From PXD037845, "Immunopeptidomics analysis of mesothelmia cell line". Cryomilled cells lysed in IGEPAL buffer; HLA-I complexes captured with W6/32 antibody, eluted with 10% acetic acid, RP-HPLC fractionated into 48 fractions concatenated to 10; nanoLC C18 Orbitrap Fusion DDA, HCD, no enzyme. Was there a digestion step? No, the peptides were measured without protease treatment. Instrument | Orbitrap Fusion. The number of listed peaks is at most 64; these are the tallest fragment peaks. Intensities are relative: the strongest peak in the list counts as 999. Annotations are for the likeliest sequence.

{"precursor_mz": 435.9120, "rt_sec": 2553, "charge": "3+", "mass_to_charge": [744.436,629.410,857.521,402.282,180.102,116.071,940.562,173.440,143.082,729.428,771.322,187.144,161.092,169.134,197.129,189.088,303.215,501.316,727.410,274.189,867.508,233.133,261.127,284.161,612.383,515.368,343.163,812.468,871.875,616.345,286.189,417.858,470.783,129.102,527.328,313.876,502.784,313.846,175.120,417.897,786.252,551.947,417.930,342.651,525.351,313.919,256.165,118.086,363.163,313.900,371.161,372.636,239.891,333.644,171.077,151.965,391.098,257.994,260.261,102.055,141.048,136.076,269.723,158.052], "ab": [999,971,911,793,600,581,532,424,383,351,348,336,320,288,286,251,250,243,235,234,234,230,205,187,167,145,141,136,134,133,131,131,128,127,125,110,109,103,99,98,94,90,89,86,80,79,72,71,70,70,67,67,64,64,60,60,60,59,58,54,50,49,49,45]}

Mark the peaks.
129.102 y1-H2O, 161.092 a2, 171.077 b2-H2O, 189.088 b2, 233.133 internal-IM[Oxidation]-CO, 261.127 internal-IM[Oxidation], 284.161 b3-H2O, 286.189 y2-NH3, 303.215 y2, 343.163 internal-LDN, 402.282 y3, 470.783 y8-CH4SO^2+, 502.784 y8^2+, 515.368 y4, 612.383 y5-NH3, 629.410 y5, 727.410 y6-NH3, 744.436 y6, 857.521 y7, 940.562 y8-CH4SO

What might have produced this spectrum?
STIM[Oxidation]LDNIVRK, 0.99

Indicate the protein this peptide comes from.
Transcription intermediary factor 1-alpha (TRIM24, O15164), residues 631 to 641.